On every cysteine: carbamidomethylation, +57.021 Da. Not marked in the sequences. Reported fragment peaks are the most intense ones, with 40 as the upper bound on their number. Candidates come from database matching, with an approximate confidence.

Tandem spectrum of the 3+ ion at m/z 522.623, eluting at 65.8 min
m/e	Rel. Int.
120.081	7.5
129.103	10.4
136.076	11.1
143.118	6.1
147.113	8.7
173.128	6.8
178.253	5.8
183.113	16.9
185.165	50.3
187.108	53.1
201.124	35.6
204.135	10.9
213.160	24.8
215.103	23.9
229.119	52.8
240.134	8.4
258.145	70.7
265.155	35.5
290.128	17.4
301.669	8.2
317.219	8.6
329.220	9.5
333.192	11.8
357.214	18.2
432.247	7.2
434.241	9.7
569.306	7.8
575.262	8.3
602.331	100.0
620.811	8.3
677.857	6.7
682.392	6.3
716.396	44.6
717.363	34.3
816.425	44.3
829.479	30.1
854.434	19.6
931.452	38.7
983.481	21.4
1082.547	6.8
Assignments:
ion	m/z
y1 +K	147.113
y2 +G	204.135
y3 +I	317.219
y4 +D	432.247
y5 +H	569.306
y6 +I	682.392
y8 +GD	854.434
y9 +E	983.481
y10 +V	1082.547
y12++ +GT	620.811
b2 +IV	213.160
y1-H2O	129.103
y2-NH3	187.108
a2	185.165
internal GTV-H2O	240.134
internal GTV	258.145
Candidates:
1. IVIGTVEGDIHDIGK, 0.99
Formula: C69H116N18O23
Calculated mass: 1564.8461 Da
Explained intensity: 36%
Bond coverage: 11 of 14
Probable second peptide in the scan: LDVDPATWK/2 at m/z 522.77, with b2 229.119, y2 333.192, y3 434.241, y5 602.331, y7 816.425, y8 931.452

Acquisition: The sample is from Moorella thermoacetica ATCC 39073. Experimental condition: strain: ATCC 39073. Cleaved with trypsin. Precursors were fragmented using HCD; instrument: Orbitrap Fusion Lumos.